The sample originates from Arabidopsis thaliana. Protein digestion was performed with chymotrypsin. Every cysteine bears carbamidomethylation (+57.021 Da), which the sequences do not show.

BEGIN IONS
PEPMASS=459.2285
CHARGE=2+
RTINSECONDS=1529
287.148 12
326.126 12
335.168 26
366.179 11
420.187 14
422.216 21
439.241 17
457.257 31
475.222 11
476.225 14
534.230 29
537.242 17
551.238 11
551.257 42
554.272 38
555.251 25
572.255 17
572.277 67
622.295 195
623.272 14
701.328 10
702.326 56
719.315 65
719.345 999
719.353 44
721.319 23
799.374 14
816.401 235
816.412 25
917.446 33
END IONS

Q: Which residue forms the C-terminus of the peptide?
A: Phenylalanine, i.e. F.

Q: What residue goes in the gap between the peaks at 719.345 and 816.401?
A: The step is 97.056; proline (P) has residue mass 97.053 and matches it.

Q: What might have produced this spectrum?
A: TPPANRDF
How sure: 0.99
Next best: none close

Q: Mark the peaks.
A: 719.345 (y6); 816.401 (y7); 622.295 (y5); 702.326 (y6-NH3); 551.257 (y4); 554.272 (PANRD internal); 917.446 (parent); 534.230 (y4-NH3); 439.241 (PANR internal); 420.187 (y3-NH3); 799.374 (y7-NH3); 701.328 (y6-H2O)

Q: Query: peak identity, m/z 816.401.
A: It is y7 at m/z 816.401: the last 7 residues (PPANRDF), charge 1+.

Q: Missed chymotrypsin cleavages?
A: None present.